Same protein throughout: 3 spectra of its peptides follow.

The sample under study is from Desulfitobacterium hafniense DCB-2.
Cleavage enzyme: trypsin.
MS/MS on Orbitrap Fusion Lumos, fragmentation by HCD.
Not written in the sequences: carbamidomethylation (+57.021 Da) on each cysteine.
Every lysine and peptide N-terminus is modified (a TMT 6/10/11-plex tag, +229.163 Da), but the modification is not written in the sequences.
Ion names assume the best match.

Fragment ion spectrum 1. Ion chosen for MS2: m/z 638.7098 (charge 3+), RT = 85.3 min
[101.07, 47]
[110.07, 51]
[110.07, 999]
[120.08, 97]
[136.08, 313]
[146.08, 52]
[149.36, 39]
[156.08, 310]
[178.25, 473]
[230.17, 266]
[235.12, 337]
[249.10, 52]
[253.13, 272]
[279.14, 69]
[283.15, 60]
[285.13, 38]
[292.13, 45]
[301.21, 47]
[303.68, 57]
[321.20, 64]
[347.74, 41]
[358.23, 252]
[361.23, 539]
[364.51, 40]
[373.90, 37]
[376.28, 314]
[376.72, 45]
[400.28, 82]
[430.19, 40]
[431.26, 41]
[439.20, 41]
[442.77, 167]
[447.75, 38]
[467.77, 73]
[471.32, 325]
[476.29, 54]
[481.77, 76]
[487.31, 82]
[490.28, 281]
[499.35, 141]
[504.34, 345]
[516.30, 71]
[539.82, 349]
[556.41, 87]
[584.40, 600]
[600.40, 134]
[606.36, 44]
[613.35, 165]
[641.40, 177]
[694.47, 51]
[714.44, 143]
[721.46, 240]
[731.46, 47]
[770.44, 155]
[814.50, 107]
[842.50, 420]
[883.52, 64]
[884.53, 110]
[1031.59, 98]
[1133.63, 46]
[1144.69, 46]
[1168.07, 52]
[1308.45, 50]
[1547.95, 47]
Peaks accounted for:
mz,ion
110.07,imm H
584.40,b3
361.23,b4++
504.34,y2
471.32,b2
376.28,y1
136.08,imm Y
230.17,tag ion
358.23,b1
721.46,b4
641.40,y3
442.77,b5++
770.44,y4
884.53,b5
1031.59,b6
120.08,imm F
556.41,a3
487.31,y2-NH3
516.30,b6++
883.52,y5
321.20,y3++
101.07,imm Q
1144.69,b7
376.72,y4-H2O++
Top hit: QIIHYFIEHQK
Chance of being right: 99%
Also possible: -

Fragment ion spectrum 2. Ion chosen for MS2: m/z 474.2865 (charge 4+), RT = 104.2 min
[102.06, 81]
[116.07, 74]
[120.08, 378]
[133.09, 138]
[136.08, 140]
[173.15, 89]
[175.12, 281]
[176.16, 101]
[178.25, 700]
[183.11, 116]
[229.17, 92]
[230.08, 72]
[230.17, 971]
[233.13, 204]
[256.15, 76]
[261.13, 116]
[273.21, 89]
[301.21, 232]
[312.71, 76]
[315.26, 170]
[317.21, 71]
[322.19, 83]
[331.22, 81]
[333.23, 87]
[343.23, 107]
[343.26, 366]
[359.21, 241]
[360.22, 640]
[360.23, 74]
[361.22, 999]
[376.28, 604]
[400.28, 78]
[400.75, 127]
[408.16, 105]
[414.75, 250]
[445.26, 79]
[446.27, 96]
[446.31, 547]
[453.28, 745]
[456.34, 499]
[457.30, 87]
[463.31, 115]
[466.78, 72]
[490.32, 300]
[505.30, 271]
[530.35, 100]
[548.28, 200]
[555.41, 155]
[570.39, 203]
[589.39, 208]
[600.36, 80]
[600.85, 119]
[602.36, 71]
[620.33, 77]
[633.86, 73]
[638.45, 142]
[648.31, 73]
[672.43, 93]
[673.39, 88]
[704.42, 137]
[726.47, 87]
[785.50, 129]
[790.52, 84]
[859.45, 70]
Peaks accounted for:
mz,ion
230.17,tag ion
376.28,y1
456.34,b2
343.26,b1
490.32,y2
589.39,y3
315.26,a1
555.41,b3
638.45,b4-H2O
136.08,imm Y
785.50,b5
408.16,internal PYM(ox)
672.43,y4-CH4SO
102.06,imm E
Top hit: IIVTEIPYM(ox)VNK
Chance of being right: 99%
Also possible: -

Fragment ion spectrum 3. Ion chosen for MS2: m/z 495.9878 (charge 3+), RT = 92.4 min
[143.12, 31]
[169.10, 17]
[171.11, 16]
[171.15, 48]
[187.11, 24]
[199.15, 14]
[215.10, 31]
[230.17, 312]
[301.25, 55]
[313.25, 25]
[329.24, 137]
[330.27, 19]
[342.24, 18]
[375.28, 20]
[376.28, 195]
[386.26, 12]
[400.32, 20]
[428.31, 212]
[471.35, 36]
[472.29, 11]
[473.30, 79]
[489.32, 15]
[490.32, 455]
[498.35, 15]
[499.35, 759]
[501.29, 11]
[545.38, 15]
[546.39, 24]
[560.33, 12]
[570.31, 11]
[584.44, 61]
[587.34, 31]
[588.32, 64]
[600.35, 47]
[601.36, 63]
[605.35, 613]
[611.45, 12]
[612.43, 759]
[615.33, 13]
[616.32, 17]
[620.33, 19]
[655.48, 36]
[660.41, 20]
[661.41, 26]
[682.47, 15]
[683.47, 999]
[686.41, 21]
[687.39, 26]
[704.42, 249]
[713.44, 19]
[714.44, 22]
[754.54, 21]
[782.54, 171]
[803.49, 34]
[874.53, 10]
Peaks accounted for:
mz,ion
683.47,b5
612.43,b4
499.35,b3
605.35,y3
490.32,y2
230.17,tag ion
704.42,y4
428.31,b2
376.28,y1
782.54,b6
329.24,b1
473.30,y2-NH3
588.32,y3-NH3
584.44,a4
301.25,a1
171.15,internal VV-CO
471.35,a3
655.48,a5
803.49,y5
143.12,internal VA-CO
587.34,y3-H2O
215.10,internal VD
687.39,y4-NH3
187.11,internal VD-CO
754.54,a6
686.41,y4-H2O
400.32,a2
171.11,internal VA
199.15,internal VV
874.53,y6
Top hit: VVAIAVVDNK
Chance of being right: 99%
Also possible: -

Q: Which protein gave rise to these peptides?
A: DNA gyrase subunit A (gyrA, B8FXX1).

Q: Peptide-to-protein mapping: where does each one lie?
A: IIVTEIPYMVNK (261-272), QIIHYFIEHQK (351-361), VVAIAVVDNK (802-811).

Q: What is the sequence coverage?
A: 4% coverage, from 33 of 828 residues.